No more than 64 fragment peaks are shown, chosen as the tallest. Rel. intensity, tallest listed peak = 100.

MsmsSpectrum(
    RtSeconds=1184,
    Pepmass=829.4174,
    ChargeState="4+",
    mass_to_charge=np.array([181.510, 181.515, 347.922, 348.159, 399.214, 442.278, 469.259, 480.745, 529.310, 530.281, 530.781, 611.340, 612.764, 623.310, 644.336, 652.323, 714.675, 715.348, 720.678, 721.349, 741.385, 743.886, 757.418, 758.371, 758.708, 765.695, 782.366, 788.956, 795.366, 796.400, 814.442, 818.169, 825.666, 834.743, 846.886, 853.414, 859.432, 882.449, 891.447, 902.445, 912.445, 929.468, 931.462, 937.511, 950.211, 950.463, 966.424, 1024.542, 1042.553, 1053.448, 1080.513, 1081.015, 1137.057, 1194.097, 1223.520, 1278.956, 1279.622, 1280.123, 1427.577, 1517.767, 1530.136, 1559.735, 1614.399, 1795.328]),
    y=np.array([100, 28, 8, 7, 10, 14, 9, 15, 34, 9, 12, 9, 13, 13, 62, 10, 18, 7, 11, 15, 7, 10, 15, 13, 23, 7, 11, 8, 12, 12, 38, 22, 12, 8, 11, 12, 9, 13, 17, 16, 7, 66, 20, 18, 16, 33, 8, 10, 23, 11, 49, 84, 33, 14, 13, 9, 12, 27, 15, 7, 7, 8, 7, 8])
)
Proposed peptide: LSREPSAPVPESHVTESGPSDIIDGIDSPAVR
Confidence: highly likely
Precursor mass error: -0.6 ppm; Share of listed intensity explained: 51%; Backbone bonds with an ion: 12 of 31; Source protein: V-SNARE coiled-coil homology domain-containing protein (CHLRE_12g558250v5, A0A2K3D5P0); Location: 1069-1100; Observed mass: 3313.640 Da
Fragment matches: y8-NH3++ = 399.214 | y4 = 442.278 | b9++ = 469.259 | y5 = 529.310 | y6 = 644.336 | b21+++ = 720.678 | b7 = 741.385 | b14++ = 743.886 | y7 = 757.418 | b22+++ = 758.371 | b22+++ isotope = 758.708 | y8 = 814.442 | b25+++ = 853.414 | b17++ = 902.445 | y9-NH3 = 912.445 | y9 = 929.468 | b9 = 937.511 | y10-H2O = 1024.542 | y10 = 1042.553 | b21++ = 1080.513 | b21++ isotope = 1081.015 | b22++ = 1137.057 | b25++ = 1279.622 | b25++ isotope = 1280.123

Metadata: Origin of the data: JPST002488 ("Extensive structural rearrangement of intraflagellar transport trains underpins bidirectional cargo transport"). The sample was prepared from Chlamydomonas reinhardtii. Deciliated cilia cross-linked in situ with 1 mM DSSO, acetone precipitated, reduced, alkylated, digested with trypsin/LysC, C18 desalted, fractionated by Superdex 30 size exclusion chromatography; Orbitrap Eclipse LC-MS with FAIMS at several compensation voltages. Enzymatic digestion was performed using trypsin. Source instrument: Orbitrap Eclipse.